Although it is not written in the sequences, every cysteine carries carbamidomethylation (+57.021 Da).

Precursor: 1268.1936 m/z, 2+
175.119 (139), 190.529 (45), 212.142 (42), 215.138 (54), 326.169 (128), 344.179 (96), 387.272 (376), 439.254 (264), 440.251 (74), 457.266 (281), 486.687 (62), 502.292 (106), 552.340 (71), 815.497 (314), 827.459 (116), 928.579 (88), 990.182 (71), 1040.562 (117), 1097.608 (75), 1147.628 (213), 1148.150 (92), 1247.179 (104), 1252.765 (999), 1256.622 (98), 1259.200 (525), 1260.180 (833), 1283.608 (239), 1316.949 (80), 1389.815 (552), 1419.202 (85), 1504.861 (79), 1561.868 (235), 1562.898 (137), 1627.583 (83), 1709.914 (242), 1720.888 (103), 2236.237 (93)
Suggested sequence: EITLLQEFGDHPNIISLLDVIR 0.99
Modifications: none | Mass error: -0.7 ppm | Share of listed intensity explained: 65% | Source protein: Mitogen-activated protein kinase 15 (MAPK15, Q8TD08) | Organism: Homo sapiens | Neutral mass: 2534.373 Da
Peak identities:
y1 175.119
y3 387.272
y4 502.292
y7 815.497
y8 928.579
y11 1252.765
y12 1389.815
y13 1504.861
y14 1561.868
b3 344.179
b4 457.266
b7 827.459
b11 1283.608
b15 1720.888
b3-H2O 326.169
b4-H2O 439.254
b5-H2O 552.340
a2 215.138
precursor-H2O++ 1259.200

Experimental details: Biological source: Homo sapiens. The proteins had been digested by trypsin. Fragmented using HCD.